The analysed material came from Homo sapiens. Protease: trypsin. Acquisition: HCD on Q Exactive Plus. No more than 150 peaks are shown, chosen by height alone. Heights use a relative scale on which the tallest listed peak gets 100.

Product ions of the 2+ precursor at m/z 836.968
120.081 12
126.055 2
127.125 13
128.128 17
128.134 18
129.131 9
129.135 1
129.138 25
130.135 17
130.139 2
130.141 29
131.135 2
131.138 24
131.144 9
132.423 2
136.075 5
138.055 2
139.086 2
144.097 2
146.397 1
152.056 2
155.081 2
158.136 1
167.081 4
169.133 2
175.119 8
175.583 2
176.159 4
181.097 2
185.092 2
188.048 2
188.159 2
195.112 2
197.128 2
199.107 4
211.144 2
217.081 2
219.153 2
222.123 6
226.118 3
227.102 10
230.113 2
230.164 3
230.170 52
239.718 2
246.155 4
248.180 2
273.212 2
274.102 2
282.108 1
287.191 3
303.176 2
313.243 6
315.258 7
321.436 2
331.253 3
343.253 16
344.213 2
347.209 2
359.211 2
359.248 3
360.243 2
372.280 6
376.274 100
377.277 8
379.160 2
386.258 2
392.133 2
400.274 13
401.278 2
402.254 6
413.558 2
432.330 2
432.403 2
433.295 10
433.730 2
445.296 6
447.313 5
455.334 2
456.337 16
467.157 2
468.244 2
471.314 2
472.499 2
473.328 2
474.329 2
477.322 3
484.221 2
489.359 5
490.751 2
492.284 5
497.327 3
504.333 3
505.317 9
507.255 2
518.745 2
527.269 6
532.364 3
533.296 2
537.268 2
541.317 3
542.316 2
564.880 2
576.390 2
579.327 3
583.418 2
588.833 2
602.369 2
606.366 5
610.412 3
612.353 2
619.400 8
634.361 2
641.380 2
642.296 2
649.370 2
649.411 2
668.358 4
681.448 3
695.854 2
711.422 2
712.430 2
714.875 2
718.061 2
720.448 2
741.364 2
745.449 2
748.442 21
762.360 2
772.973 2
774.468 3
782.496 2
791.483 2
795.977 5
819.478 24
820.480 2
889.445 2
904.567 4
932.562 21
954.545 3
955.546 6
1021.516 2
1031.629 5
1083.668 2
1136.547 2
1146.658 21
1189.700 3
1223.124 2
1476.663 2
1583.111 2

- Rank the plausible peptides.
  (tmt)-LLYEALVDC(triox)K(tmt) (good)

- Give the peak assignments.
  y1 (376.274) | y2 (527.269) | y3 (642.296) | y4 (741.364) | b1 (343.253) | b2 (456.337) | b3 (619.400) | b4 (748.442) | b5 (819.478) | b6 (932.562) | b7 (1031.629) | b8 (1146.658) | y1-NH3 (359.248) | a1 (315.258) | a4 (720.448) | a5 (791.483) | a6 (904.567) | imm(Y) (136.075) | cleaved tag (230.170) | reporter ion (127.125) | reporter ion (128.128) | reporter ion (128.134) | reporter ion (129.131) | reporter ion (129.135) | reporter ion (129.138) | reporter ion (130.135) | reporter ion (130.139) | reporter ion (130.141) | reporter ion (131.135) | reporter ion (131.138) | reporter ion (131.144) | y1+i (377.277) | b5+i (820.480)